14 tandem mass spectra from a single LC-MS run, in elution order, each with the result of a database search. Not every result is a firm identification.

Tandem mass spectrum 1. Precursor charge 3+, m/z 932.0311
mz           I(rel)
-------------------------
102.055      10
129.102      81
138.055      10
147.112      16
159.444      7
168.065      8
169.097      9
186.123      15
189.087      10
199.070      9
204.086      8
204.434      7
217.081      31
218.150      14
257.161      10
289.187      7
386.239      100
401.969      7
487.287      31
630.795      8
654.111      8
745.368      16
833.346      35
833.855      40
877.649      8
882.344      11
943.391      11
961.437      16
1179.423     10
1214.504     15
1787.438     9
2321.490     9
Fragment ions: 147.112 y1 +K, 218.150 y2 +A, 289.187 y3 +A, 386.239 y4 +P, 487.287 y5 +T, 745.368 y7 +EE, 961.437 y9 +SE, 257.161 b3 +AGK, 943.391 b9, 129.102 y1-H2O, 169.097 b4-NH3²⁺, 102.055 imm E
Likeliest peptide: AGKPEEDSESSSEES[Phospho]SDSEEETPAAK isolated at M+2
Confidence in the match: 20%
Lower-ranked matches: AGKPEEDSES[Phospho]SSEESSDSEEETPAAK isolated at M+2 - 15%; AGKPEEDSESS[Phospho]SEESSDSEEETPAAK isolated at M+2 - 15%; AGKPEEDSESSSEESS[Phospho]DSEEETPAAK isolated at M+2 - 15%
Too few site-determining ions to place the modification firmly.

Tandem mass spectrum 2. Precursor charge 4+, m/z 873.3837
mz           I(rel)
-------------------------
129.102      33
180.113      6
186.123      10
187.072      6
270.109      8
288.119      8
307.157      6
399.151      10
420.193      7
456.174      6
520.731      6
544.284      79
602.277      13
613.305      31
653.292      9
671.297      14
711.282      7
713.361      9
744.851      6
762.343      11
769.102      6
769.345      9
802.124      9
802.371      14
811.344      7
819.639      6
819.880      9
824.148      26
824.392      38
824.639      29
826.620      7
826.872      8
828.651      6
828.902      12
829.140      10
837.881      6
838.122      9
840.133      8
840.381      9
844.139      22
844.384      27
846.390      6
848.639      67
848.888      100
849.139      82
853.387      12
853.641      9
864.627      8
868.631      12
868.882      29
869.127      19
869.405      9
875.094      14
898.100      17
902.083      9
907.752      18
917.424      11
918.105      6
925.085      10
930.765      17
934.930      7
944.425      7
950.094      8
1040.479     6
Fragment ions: 544.284 y6, 711.282 y7 +S[Phospho], 420.193 y8²⁺ +K, 520.731 y11²⁺ +GGS, 762.343 y16²⁺, 826.620 y32⁴⁺, 187.072 b2 +AD, 288.119 b3 +T, 602.277 b6 +EGK, 819.880 b16²⁺, 613.305 y7-H3PO4, 307.157 y7-H3PO4²⁺, 713.361 y16-H3PO4²⁺, 270.109 b3-H2O, 399.151 b4-H2O, 456.174 b5-H2O, 671.297 b7-H2O, 934.930 b18-H3PO4²⁺, 848.639 prec-H3PO4⁴⁺, 868.631 prec-H2O⁴⁺, 868.882 prec-NH3⁴⁺, 826.872 y32⁴⁺ iso1, 848.888 prec-H3PO4⁴⁺ iso1, 849.139 prec-H3PO4⁴⁺ iso2, 869.127 prec-NH3⁴⁺ iso1
Likeliest peptide: ADTEGKSPSHSSSNRPFT[Phospho]PPTSTGGSKS[Phospho]PGSAGR isolated at M+1
Confidence in the match: 40%
Lower-ranked matches: ADTEGKS[Phospho]PSHSSSNRPFTPPTSTGGSKS[Phospho]PGSAGR isolated at M+1 - 30%; ADTEGKSPSHS[Phospho]SSNRPFTPPTSTGGSKS[Phospho]PGSAGR isolated at M+1 - 5%
Too few site-determining ions to place the modification firmly.

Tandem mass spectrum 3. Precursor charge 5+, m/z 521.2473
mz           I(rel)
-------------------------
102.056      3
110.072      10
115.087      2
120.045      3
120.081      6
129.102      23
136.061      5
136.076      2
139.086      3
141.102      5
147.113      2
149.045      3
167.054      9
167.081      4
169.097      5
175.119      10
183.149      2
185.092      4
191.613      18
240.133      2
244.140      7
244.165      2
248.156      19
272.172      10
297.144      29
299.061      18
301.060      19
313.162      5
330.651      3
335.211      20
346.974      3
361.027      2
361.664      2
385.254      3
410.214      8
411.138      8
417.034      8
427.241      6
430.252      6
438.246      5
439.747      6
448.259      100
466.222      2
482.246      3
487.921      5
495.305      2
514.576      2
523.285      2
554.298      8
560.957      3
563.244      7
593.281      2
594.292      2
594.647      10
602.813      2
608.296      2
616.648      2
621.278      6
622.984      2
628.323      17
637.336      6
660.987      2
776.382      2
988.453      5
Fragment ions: 175.119 y1 +R, 385.254 y3 +PL, 335.211 y5²⁺ +QR, 448.259 y7²⁺ +PE, 554.298 y9²⁺ +PD, 660.987 y16³⁺, 244.140 b2 +SR, 411.138 b3 +S[Phospho], 621.278 b5 +PI, 361.664 b6²⁺ +T, 439.747 y7-NH3²⁺, 637.336 y11-H3PO4²⁺, 313.162 b3-H3PO4, 410.214 b4-H3PO4, 593.281 a5, 495.305 int(QRPL), 102.056 imm E, 110.072 imm H
Likeliest peptide: SRS[Phospho]PITTNHRPS[Phospho]PDPEQRPLR isolated at M+1
Confidence in the match: 90%
Lower-ranked matches: n/a
Mods: phosphorylation on S3 and phosphorylation on S12
Explained intensity: 41%

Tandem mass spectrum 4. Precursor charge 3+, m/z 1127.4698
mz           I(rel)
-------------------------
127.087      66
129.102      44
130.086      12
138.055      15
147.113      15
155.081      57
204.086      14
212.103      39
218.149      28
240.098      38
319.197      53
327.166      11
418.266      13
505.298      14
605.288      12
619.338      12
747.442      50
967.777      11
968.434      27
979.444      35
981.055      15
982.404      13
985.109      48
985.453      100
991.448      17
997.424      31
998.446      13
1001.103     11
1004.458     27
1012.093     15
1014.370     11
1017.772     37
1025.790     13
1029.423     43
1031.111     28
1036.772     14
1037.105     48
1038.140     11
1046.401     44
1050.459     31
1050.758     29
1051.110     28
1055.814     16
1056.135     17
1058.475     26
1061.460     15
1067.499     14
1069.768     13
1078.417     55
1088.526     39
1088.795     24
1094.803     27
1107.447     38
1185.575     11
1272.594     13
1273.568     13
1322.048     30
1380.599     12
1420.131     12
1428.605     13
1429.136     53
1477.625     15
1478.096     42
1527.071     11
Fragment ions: 147.113 y1 +K, 218.149 y2 +A, 319.197 y3 +T, 418.266 y4 +V, 505.298 y5 +S, 619.338 y6 +N, 747.442 y7 +K, 1478.096 y27²⁺, 327.166 b4, 1067.499 b11, 982.404 b20²⁺, 129.102 y1-H2O, 130.086 y1-NH3, 1107.447 y21-H3PO4²⁺, 1477.625 y28-H3PO4²⁺, 155.081 b2-H2O, 212.103 b3-H2O
Likeliest peptide: ATGPPSQNSNIGTGRGS[Phospho]EGDC[Carbamidomethyl]S[Phospho]PEDKNSVTAK isolated at M+2
Confidence in the match: 55%
Lower-ranked matches: ATGPPSQNSNIGT[Phospho]GRGSEGDC[Carbamidomethyl]S[Phospho]PEDKNSVTAK isolated at M+2 - 20%; ATGPPSQNSNIGT[Phospho]GRGS[Phospho]EGDC[Carbamidomethyl]SPEDKNSVTAK isolated at M+2 - 5%
Too few site-determining ions to place the modification firmly.

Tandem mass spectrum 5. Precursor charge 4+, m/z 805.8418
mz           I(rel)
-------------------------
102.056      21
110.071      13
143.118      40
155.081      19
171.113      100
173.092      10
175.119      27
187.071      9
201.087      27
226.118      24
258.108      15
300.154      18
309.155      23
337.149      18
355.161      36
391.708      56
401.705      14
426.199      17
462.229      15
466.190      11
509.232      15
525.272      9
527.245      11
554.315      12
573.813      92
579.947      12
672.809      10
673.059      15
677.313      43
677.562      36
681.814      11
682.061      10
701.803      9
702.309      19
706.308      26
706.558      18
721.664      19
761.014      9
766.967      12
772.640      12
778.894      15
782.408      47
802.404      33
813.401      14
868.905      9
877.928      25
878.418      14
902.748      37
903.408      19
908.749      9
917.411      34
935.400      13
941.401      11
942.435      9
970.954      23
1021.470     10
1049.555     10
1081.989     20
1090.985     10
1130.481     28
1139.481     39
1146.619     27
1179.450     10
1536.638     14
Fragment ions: 175.119 y1 +R, 554.315 y4 +HNK, 782.408 y6 +PM, 391.708 y6²⁺, 1146.619 y10, 573.813 y10²⁺, 778.894 y14²⁺, 171.113 b2 +VA, 300.154 b3 +E, 813.401 y15-H3PO4²⁺, 877.928 y16-H3PO4²⁺, 942.435 y17-H3PO4²⁺, 970.954 y18-H3PO4²⁺, 1021.470 y19-H3PO4²⁺, 143.118 a2, 226.118 int(PGA), 258.108 int(GAE), 355.161 int(AEPG), 426.199 int(PGAEA), 527.245 int(PGAEAT), 102.056 imm E, 110.071 imm H
Likeliest peptide: VAEPGAEATS[Phospho]STGEES[Phospho]GSEHPPAVPMHNKR isolated at M+1
Confidence in the match: 30%
Lower-ranked matches: VAEPGAEATSS[Phospho]TGEES[Phospho]GSEHPPAVPMHNKR isolated at M+1 - 30%; VAEPGAEAT[Phospho]SSTGEES[Phospho]GSEHPPAVPMHNKR isolated at M+1 - 20%
Too few site-determining ions to place the modification firmly.

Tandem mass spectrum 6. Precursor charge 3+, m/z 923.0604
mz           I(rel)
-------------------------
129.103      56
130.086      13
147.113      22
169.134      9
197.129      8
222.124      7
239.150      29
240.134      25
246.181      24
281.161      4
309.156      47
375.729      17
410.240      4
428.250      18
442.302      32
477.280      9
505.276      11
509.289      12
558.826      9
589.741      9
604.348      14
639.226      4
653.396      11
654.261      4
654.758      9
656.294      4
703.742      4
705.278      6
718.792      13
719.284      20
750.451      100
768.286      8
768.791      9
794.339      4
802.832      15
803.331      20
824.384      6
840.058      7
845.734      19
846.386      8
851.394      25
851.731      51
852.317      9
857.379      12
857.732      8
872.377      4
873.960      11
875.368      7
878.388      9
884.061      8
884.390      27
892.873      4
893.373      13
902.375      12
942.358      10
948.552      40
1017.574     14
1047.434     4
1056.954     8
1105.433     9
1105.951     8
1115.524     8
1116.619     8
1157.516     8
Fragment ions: 147.113 y1 +K, 246.181 y2 +V, 442.302 y4 +PV, 653.396 y6 +PN, 750.451 y7 +P, 375.729 y7²⁺, 948.552 y9 +PT, 1047.434 y18²⁺, 129.103 y1-H2O, 130.086 y1-NH3, 1017.574 y10-H3PO4, 509.289 y10-H3PO4²⁺, 558.826 y11-H3PO4²⁺, 239.150 b2-H2O, 240.134 b2-NH3, 656.294 b6-NH3, 857.379 b8-H3PO4, 639.226 b11-NH3²⁺, 703.742 b12-NH3²⁺, 309.156 int(PPN), 410.240 int(NPVV), 505.276 int(PPNPV), 604.348 int(PPNPVV)
Likeliest peptide: QKSNSQS[Phospho]DSHDEEVS[Phospho]PTPPNPVVK isolated at M+1
Confidence in the match: 45%
Lower-ranked matches: QKSNSQSDS[Phospho]HDEEVS[Phospho]PTPPNPVVK isolated at M+1 - 30%; QKS[Phospho]NSQSDSHDEEVS[Phospho]PTPPNPVVK isolated at M+1 - 10%; QKSNS[Phospho]QSDSHDEEVS[Phospho]PTPPNPVVK isolated at M+1 - 10%
Too few site-determining ions to place the modification firmly.

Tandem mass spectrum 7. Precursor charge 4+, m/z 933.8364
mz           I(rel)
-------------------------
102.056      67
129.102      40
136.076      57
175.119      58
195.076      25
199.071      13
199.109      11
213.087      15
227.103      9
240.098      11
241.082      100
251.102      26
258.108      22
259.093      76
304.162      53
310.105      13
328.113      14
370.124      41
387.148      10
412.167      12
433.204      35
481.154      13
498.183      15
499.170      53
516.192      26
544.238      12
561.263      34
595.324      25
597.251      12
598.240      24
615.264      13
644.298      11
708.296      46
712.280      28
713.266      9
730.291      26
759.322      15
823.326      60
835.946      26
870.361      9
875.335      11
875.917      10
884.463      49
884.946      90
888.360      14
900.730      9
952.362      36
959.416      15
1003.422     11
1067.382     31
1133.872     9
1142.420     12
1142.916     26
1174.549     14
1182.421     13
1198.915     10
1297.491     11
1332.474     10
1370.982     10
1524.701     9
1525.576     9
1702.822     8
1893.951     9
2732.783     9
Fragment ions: 175.119 y1 +R, 304.162 y2 +E, 433.204 y3 +E, 561.263 y4 +Q, 708.296 y5 +M[Oxidation], 823.326 y6 +D, 412.167 y6²⁺, 952.362 y7 +E, 1067.382 y8 +D, 1182.421 y9 +D, 1142.916 y18²⁺, 258.108 b2 +QE, 387.148 b3 +E, 516.192 b4 +E, 615.264 b5 +V, 730.291 b6 +D, 544.238 y4-NH3, 644.298 y5-CH4SO, 759.322 y6-CH4SO, 1198.915 y19-NH3²⁺, 1370.982 y22-H3PO4²⁺, 240.098 b2-H2O, 241.082 b2-NH3, 370.124 b3-NH3, 498.183 b4-H2O, 499.170 b4-NH3, 597.251 b5-H2O, 598.240 b5-NH3, 712.280 b6-H2O, 713.266 b6-NH3, 875.335 b7-H2O, 259.093 int(EE), 102.056 imm E, 136.076 imm Y
Likeliest peptide: QEEEVDYES[Phospho]EEEEEREGEEN[Deamidated]DDEDM[Oxidation]QEER isolated at M+1
Confidence in the match: 50%
Lower-ranked matches: QEEEVDYES[Phospho]EEEEEREGEENDDEDM[Oxidation]QEER isolated at M+2 - 35%
The extra dalton could be deamidation or an isotope peak.

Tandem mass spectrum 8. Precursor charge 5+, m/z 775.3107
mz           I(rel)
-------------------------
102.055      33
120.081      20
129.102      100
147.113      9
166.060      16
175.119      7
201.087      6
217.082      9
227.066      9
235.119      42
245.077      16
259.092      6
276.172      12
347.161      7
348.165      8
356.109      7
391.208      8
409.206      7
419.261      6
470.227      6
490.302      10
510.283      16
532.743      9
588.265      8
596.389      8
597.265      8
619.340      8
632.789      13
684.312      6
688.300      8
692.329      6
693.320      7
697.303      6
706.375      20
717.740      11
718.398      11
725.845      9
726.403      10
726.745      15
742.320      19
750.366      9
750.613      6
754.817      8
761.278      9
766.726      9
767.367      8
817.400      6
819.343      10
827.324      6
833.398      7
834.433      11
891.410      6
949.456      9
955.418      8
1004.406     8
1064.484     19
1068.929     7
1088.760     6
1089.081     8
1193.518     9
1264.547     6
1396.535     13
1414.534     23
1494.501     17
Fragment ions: 147.113 y1 +K, 419.261 y4 +SGK, 490.302 y5 +A, 619.340 y6 +E, 706.375 y7 +S, 834.433 y8 +Q, 949.456 y9 +D, 1064.484 y10 +D, 532.743 y10²⁺, 1193.518 y11 +E, 597.265 y11²⁺, 1264.547 y12 +A, 632.789 y12²⁺, 697.303 y13²⁺ +E, 754.817 y14²⁺ +D, 819.343 y15²⁺ +E, 1089.081 y28³⁺, 276.172 b2 +FK, 510.283 b4 +PH, 470.227 b8²⁺, 129.102 y1-H2O, 817.400 y8-NH3, 409.206 y8-NH3²⁺, 588.265 y11-H2O²⁺, 688.300 y13-H2O²⁺, 1004.406 b17-H3PO4²⁺, 1068.929 b18-H3PO4²⁺, 102.055 imm E, 120.081 imm F
Likeliest peptide: FKPHPSNMMSKLS[Phospho]S[Phospho]EDEEEDEAEDDQSEASGKK isolated at M+1
Confidence in the match: 30%
Lower-ranked matches: FKPHPSNMMS[Phospho]KLS[Phospho]SEDEEEDEAEDDQSEASGKK isolated at M+1 - 30%; FKPHPSNMMS[Phospho]KLSS[Phospho]EDEEEDEAEDDQSEASGKK isolated at M+1 - 25%
Too few site-determining ions to place the modification firmly.

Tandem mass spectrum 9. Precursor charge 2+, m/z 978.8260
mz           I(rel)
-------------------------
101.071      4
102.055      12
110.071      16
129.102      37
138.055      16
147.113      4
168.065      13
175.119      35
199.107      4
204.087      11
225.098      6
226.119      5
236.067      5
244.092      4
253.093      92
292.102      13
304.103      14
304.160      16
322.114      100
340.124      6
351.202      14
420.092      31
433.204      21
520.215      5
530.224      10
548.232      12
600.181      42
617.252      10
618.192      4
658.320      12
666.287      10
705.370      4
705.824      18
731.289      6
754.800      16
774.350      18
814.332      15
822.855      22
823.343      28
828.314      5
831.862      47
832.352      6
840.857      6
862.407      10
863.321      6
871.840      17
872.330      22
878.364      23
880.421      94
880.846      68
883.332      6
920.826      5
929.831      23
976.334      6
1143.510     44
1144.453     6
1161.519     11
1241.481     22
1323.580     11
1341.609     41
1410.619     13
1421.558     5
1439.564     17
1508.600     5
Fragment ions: 175.119 y1 +R, 304.160 y2 +E, 433.204 y3 +E, 548.232 y4 +D, 976.334 y7 +FNS[Phospho], 253.093 b2 +DH, 420.092 b3 +S[Phospho], 618.192 b5 +PT, 530.224 y4-H2O, 617.252 y5-H3PO4, 731.289 y6-H3PO4, 878.364 y7-H3PO4, 1241.481 y10-H3PO4, 872.330 y14-H3PO4²⁺, 322.114 b3-H3PO4, 520.215 b5-H3PO4, 600.181 b5-H2O, 883.332 b8-H3PO4, 1144.453 b10-H3PO4, 225.098 a2, 929.831 prec-H3PO4²⁺, 199.107 int(PT), 102.055 imm E, 110.071 imm H
Likeliest peptide: DHS[Phospho]PTPS[Phospho]VFNS[Phospho]DEER
Confidence in the match: 90%
Lower-ranked matches: DHS[Phospho]PT[Phospho]PSVFNS[Phospho]DEER - 10%
Too few site-determining ions to place the modification firmly.
Mods: phosphorylation on S3, phosphorylation on S7 and phosphorylation on S11
Explained intensity: 43%
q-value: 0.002

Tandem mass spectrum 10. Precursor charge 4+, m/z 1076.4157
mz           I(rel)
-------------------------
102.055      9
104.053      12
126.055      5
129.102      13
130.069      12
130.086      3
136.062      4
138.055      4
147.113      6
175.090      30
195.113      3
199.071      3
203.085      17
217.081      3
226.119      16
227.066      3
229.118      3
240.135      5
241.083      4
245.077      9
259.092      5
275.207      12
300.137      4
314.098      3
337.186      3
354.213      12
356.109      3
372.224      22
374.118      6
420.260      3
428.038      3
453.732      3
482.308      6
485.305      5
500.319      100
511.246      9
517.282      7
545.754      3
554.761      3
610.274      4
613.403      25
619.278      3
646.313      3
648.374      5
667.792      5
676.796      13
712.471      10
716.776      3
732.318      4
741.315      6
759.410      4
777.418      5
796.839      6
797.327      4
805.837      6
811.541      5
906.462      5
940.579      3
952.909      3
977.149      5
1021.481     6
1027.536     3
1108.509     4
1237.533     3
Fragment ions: 147.113 y1 +K, 275.207 y2 +K, 500.319 y4 +PQ, 613.403 y5 +I, 712.471 y6 +V, 811.541 y7 +V, 940.579 y8 +E, 203.085 b2 +MA, 300.137 b3 +P, 129.102 y1-H2O, 130.086 y1-NH3, 482.308 y4-H2O, 175.090 a2, 195.113 int(PP), 217.081 int(ED-CO), 226.119 int(PQ), 227.066 int(ED-H2O), 229.118 int(EV), 241.083 int(EE-H2O), 245.077 int(ED), 259.092 int(EE), 354.213 int(PQK), 356.109 int(EED-H2O), 374.118 int(EED), 420.260 int(PPPK), 648.374 int(PPPKEV), 102.055 imm E, 104.053 imm M
Likeliest peptide: MAPPPKEVEEDS[Phospho]EDEEMS[Phospho]EDEEDDSS[Phospho]GEEVVIPQKK
Confidence in the match: 20%
Lower-ranked matches: MAPPPKEVEEDS[Phospho]EDEEMSEDEEDDS[Phospho]S[Phospho]GEEVVIPQKK - 20%; MAPPPKEVEEDS[Phospho]EDEEMS[Phospho]EDEEDDS[Phospho]SGEEVVIPQKK - 20%; MAPPPKEVEEDSEDEEMS[Phospho]EDEEDDS[Phospho]S[Phospho]GEEVVIPQKK - 15%
Too few site-determining ions to place the modification firmly.

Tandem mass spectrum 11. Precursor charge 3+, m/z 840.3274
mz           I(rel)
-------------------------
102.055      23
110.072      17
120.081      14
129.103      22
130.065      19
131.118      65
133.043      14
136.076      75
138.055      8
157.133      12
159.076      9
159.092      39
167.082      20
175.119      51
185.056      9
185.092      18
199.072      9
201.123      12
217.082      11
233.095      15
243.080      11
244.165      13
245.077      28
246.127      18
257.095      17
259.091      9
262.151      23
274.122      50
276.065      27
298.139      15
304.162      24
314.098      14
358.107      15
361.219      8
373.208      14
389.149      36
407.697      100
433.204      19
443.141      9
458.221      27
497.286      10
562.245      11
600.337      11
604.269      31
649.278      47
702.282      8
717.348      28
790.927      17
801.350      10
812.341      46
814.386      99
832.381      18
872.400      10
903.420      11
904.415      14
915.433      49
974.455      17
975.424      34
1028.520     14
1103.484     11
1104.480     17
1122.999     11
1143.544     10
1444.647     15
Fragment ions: 175.119 y1 +R, 304.162 y2 +E, 433.204 y3 +E, 562.245 y4 +E, 649.278 y5 +S, 812.341 y6 +Y, 243.080 b2-H2O, 358.107 b3-H2O, 102.055 a1, 233.095 a2, 136.076 imm Y
Likeliest peptide: EMDESLANLS[Phospho]EDEYYSEEER isolated at M+1
Confidence in the match: 55%
Lower-ranked matches: EMDES[Phospho]LANLSEDEYYSEEER isolated at M+1 - 20%; EMDESLANLSEDEY[Phospho]YSEEER isolated at M+1 - 10%
Too few site-determining ions to place the modification firmly.

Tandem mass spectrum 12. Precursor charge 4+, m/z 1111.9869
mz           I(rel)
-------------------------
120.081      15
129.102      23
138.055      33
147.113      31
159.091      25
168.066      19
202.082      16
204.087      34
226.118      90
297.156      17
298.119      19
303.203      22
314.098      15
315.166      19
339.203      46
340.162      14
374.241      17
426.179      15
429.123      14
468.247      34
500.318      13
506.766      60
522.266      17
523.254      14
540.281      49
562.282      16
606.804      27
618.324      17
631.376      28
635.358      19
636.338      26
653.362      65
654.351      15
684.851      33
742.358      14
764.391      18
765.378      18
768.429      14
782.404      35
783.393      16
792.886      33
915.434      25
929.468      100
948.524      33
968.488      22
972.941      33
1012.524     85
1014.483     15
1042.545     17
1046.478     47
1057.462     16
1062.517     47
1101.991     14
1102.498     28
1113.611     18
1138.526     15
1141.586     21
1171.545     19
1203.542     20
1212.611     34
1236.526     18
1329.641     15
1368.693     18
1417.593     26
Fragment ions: 147.113 y1 +K, 303.203 y3 +GV, 374.241 y4 +A, 631.376 y7 +GSL, 768.429 y8 +H, 1012.524 y10 +PM[Oxidation], 506.766 y10²⁺, 1212.611 y12 +AE, 606.804 y12²⁺, 1368.693 y14 +GV, 684.851 y14²⁺, 742.358 y15²⁺ +D, 792.886 y16²⁺ +T, 915.434 y18²⁺ +NM, 972.941 y19²⁺ +D, 1046.478 y20²⁺ +F, 1203.542 y23²⁺ +GEQ, 315.166 b3 +LSN, 540.281 b5 +PQ, 653.362 b6 +I, 782.404 b7 +E, 968.488 b8 +W, 129.102 y1-H2O, 948.524 y10-CH4SO, 562.282 y11-H2O²⁺, 1014.483 y20-CH4SO²⁺, 1101.991 y21-NH3²⁺, 1171.545 y23-CH4SO²⁺, 1417.593 y27-H3PO4²⁺, 297.156 b3-H2O, 522.266 b5-H2O, 523.254 b5-NH3, 635.358 b6-H2O, 636.338 b6-NH3, 764.391 b7-H2O, 765.378 b7-NH3, 202.082 int(SN), 226.118 int(PQ), 339.203 int(PQI), 340.162 int(NPQ), 468.247 int(PQIE), 120.081 imm F, 159.091 imm W, 1102.498 y21-NH3²⁺ iso1
Likeliest peptide: LSNPQIEWQNSTIDS[Phospho]EDGEQFDNMTDGVAEPM[Oxidation]HGSLAGVK isolated at M+2
Confidence in the match: 60%
Lower-ranked matches: LSNPQIEWQNS[Phospho]TIDSEDGEQFDNMTDGVAEPM[Oxidation]HGSLAGVK isolated at M+2 - 25%; LSNPQIEWQNST[Phospho]IDSEDGEQFDNMTDGVAEPM[Oxidation]HGSLAGVK isolated at M+2 - 10%
Too few site-determining ions to place the modification firmly.

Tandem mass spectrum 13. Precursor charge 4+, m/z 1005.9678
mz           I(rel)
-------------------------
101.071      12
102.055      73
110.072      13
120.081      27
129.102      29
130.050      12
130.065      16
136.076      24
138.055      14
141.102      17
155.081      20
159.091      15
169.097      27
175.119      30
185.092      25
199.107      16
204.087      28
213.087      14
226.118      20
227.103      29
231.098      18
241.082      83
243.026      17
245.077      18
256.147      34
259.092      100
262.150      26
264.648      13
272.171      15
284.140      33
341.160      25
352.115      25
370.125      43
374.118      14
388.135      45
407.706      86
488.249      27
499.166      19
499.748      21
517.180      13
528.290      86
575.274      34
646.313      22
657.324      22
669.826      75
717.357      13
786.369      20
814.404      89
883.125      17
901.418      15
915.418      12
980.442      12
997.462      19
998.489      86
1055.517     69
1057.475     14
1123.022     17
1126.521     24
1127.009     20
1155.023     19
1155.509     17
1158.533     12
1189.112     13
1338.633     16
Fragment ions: 175.119 y1 +R, 262.150 y2 +S, 488.249 y4 +PE, 575.274 y5 +S, 646.313 y6 +A, 717.357 y7 +A, 814.404 y8 +P, 407.706 y8²⁺, 998.489 y10 +PS, 499.748 y10²⁺, 1055.517 y11 +G, 1338.633 y13 +PW, 669.826 y13²⁺, 997.462 b9, 980.442 b9-NH3, 101.071 a1, 341.160 int(PWG), 102.055 imm E, 110.072 imm H, 120.081 imm F, 159.091 imm W
Likeliest peptide: QSHFPETLGPPSASS[Phospho]PESPVLAASPEPWGPSPAASPESR isolated at M+2
Confidence in the match: 35%
Lower-ranked matches: QSHFPETLGPPSASSPES[Phospho]PVLAASPEPWGPSPAASPESR isolated at M+2 - 25%; QSHFPETLGPPSASSPESPVLAAS[Phospho]PEPWGPSPAASPESR isolated at M+2 - 15%; QSHFPETLGPPSAS[Phospho]SPESPVLAASPEPWGPSPAASPESR isolated at M+2 - 10%
Too few site-determining ions to place the modification firmly.

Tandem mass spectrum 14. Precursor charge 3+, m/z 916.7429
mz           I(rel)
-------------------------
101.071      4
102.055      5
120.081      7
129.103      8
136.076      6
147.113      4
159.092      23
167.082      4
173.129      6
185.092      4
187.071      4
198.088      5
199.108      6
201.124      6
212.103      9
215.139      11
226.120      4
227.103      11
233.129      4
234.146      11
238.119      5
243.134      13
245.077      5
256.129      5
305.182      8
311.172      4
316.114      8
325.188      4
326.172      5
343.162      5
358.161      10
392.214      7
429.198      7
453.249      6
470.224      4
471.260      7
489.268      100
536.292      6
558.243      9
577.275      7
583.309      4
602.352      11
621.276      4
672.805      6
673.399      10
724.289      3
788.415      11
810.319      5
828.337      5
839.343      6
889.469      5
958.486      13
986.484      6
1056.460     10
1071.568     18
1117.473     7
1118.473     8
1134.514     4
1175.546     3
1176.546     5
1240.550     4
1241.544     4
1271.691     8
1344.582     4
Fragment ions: 147.113 y1 +K, 234.146 y2 +S, 305.182 y3 +A, 392.214 y4 +S, 489.268 y5 +P, 602.352 y6 +L, 788.415 y8 +DA, 889.469 y9 +T, 1056.460 y10 +S[Phospho], 243.134 b2 +LE, 358.161 b3 +D, 429.198 b4 +A, 558.243 b5 +E, 129.103 y1-H2O, 471.260 y5-H2O, 958.486 y10-H3PO4, 1071.568 y11-H3PO4, 536.292 y11-H3PO4²⁺, 1271.691 y13-H3PO4, 828.337 b8-H3PO4, 215.139 a2, 167.082 int(PS-H2O), 173.129 int(SL-CO), 185.092 int(PS), 187.071 int(DA), 201.124 int(SL), 212.103 int(NP), 238.119 int(PSA-H2O), 245.077 int(ED), 256.129 int(PSA), 316.114 int(EDA), 325.188 int(PNL), 343.162 int(PSAS), 453.249 int(PNLQ), 101.071 imm Q, 102.055 imm E
Likeliest peptide: LEDAESS[Phospho]NPNLQSLLS[Phospho]TDALPSASK isolated at M+1
Confidence in the match: 55%
Lower-ranked matches: LEDAES[Phospho]SNPNLQSLLS[Phospho]TDALPSASK isolated at M+1 - 35%
Too few site-determining ions to place the modification firmly.

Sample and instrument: Species: Homo sapiens. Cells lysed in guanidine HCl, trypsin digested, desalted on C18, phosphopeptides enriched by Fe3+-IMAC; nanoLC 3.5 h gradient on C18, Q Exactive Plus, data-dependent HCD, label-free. Sample details: health: multiple myeloma; strain: AMO-1; extract: phosphopeptide enrichment (Fe3+-IMAC). Protease used: trypsin. The measurements used Q Exactive Plus as the mass spectrometer and HCD for fragmentation.